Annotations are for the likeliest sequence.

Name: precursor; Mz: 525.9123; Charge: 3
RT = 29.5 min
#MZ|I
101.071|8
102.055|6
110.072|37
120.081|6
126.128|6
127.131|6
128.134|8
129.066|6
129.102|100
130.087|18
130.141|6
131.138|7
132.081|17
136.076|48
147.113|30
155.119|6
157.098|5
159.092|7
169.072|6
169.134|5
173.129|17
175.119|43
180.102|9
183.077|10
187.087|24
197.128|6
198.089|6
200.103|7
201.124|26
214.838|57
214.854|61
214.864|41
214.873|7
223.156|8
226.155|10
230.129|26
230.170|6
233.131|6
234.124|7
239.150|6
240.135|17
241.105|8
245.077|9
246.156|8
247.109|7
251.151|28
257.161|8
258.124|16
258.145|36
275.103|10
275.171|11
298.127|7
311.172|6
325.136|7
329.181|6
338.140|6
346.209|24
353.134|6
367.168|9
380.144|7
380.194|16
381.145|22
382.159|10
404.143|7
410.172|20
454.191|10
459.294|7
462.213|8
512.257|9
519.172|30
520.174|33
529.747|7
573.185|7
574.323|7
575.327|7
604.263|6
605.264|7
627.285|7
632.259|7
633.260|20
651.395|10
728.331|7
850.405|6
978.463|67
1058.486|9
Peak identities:
175.119: y1
246.156: y2
512.257: y4
627.285: y5
728.331: y6
1058.486: y9
529.747: y9^2+
258.124: b2
230.129: a2
102.055: imm(E)
110.072: imm(H)
159.092: imm(W)
Candidates, best first:
1) AWLM(ox)SDKTDHEAR | good, 90%
Calculated mass: 1574.7147 Da
Intensity explained: 14%
Bonds covered: 7 of 12
From protein: Mannosyl-oligosaccharide 1,2-alpha-mannosidase IB (MAN1A2, O60476)
Location: 408-420
Species: Homo sapiens

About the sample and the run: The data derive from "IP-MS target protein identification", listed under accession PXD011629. Conditions of this sample: material: SDS-PAGE gel band of immunoprecipitate; treatment: immunoprecipitation with monoclonal antibody; extract: antibody pull-down, in-gel digest. The proteins had been digested by trypsin. Tandem mass spectra were obtained by HCD.